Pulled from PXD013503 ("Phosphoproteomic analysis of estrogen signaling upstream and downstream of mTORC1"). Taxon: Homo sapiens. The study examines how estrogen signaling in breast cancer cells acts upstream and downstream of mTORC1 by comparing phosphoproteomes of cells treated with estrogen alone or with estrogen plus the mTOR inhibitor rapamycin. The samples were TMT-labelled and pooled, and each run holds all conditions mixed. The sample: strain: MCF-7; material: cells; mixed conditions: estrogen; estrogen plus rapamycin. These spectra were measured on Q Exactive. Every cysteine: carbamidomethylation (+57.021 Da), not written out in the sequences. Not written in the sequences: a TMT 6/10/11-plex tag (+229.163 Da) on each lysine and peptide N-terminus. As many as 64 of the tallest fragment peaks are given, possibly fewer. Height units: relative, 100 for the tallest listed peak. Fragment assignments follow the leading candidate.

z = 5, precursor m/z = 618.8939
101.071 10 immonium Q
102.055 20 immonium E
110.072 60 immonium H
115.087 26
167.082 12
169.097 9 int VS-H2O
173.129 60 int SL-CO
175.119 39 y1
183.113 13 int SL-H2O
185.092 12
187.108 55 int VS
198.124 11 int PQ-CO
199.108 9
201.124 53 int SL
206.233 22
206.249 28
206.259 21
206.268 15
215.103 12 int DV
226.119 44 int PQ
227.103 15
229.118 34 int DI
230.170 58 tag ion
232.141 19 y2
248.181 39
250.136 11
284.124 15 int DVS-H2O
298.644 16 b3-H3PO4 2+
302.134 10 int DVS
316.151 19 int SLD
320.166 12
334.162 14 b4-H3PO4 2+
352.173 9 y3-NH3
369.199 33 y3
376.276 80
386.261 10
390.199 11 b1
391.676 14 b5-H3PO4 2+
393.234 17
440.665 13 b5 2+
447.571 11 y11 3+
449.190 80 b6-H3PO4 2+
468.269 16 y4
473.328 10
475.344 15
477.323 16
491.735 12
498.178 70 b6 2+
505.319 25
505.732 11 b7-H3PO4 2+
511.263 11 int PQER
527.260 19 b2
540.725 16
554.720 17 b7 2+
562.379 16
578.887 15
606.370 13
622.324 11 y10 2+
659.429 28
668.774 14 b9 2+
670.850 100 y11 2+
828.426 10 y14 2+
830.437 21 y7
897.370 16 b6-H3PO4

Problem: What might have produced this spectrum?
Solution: CHS(+79.97)ADDILDVSLDPQERPQHVHGR
Chance of being right: 99%

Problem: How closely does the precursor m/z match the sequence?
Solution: theoretical_mz=618.8941; error=-0.3 ppm.